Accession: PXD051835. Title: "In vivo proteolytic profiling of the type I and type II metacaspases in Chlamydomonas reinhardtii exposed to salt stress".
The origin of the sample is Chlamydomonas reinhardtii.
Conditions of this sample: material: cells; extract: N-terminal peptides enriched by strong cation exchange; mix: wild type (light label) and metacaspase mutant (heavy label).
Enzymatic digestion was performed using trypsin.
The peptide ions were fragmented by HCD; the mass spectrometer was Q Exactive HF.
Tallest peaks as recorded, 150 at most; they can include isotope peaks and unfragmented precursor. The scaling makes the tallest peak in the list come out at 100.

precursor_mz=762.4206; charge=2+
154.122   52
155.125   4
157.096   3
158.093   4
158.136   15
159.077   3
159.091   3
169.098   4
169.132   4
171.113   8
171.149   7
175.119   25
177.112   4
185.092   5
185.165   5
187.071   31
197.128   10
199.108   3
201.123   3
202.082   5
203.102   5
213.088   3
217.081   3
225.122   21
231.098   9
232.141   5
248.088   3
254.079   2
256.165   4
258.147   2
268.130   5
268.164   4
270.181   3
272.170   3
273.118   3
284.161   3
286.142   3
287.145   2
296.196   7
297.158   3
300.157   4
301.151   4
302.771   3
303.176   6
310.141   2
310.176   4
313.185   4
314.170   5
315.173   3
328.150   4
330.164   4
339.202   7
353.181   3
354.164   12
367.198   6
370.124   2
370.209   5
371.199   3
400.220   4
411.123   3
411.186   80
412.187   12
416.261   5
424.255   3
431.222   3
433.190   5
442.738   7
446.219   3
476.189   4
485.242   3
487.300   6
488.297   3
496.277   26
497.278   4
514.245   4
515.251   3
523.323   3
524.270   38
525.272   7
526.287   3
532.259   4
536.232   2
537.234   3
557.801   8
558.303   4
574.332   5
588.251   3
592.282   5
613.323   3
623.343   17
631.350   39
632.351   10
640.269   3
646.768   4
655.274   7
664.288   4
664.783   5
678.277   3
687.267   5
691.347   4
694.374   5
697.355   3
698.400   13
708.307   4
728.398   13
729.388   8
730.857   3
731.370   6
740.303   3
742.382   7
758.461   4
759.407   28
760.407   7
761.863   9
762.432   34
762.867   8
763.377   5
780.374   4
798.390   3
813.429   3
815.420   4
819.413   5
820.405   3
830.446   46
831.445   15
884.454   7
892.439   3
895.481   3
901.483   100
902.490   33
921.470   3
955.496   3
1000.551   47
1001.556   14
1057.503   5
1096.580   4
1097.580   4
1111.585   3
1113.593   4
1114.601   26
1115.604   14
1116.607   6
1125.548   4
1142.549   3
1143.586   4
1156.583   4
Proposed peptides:
  (pyro)-QLEGLVAAQGSALQR (0.90)
Mods: cyclisation to pyroglutamate on the N-terminus
Calculated mass: 1522.8104 Da
Species: Chlamydomonas reinhardtii
Fragment ions:
158.09	y1-NH3
159.08	internal SA
171.11	internal GL
175.12	y1
187.07	internal EG
197.13	a2
225.12	b2
270.18	internal GLV
273.12	internal QGS
300.16	internal LEG
303.18	y2
313.19	internal ALQ
354.16	b3
370.21	internal VAAQ
371.20	y7-H2O 2+
400.22	internal SALQ
411.19	b4
412.19	b4 13C
416.26	y3
442.74	y9-NH3 2+
487.30	y4
496.28	a5
497.28	a5 13C
524.27	b5
525.27	b5 13C
574.33	y5
623.34	b6
631.35	y6
632.35	y6 13C
694.37	b7
742.38	y7-NH3
759.41	y7
760.41	y7 13C
813.43	y8-NH3
830.45	y8
831.45	y8 13C
884.45	y9-NH3
901.48	y9
902.49	y9 13C
1000.55	y10
1001.56	y10 13C